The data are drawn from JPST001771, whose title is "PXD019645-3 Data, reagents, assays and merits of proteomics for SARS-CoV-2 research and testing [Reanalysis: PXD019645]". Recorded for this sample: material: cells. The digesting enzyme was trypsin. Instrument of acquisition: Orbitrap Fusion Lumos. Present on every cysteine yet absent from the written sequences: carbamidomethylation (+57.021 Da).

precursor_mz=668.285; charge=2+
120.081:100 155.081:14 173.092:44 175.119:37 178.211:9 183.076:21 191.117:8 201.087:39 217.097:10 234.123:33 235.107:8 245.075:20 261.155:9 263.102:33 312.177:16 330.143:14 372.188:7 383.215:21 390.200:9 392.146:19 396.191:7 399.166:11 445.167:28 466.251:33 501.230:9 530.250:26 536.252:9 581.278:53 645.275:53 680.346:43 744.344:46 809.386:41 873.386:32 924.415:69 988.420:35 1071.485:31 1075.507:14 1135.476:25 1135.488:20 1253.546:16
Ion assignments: y1 = 175.119, y2 = 312.177, y3 = 383.215, y4 = 530.250, y5 = 645.275, y6 = 744.344, y7 = 873.386, y8 = 988.420, y9 = 1135.488, b2 = 201.087, y4-CH4SO = 466.251, y5-CH4SO = 581.278, y6-CH4SO = 680.346, y7-CH4SO = 809.386, y8-CH4SO = 924.415, y9-CH4SO = 1071.485, b2-H2O = 183.076, b3-H2O = 330.143, b4-H2O = 445.167, a2 = 173.092, internal FD-CO = 235.107, internal DE = 245.075, internal FD = 263.102, internal FDE = 392.146, Imm-F = 120.081
Candidates, best first: {"EAFDEVDM(+15.99)AHR": "secure, 99%"}
Elemental formula: C55H82N16O21S
Calculated monoisotopic mass: 1334.5561 Da
Matched intensity: 82%
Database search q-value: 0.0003
Order not fixed by the main ion series: E1-A2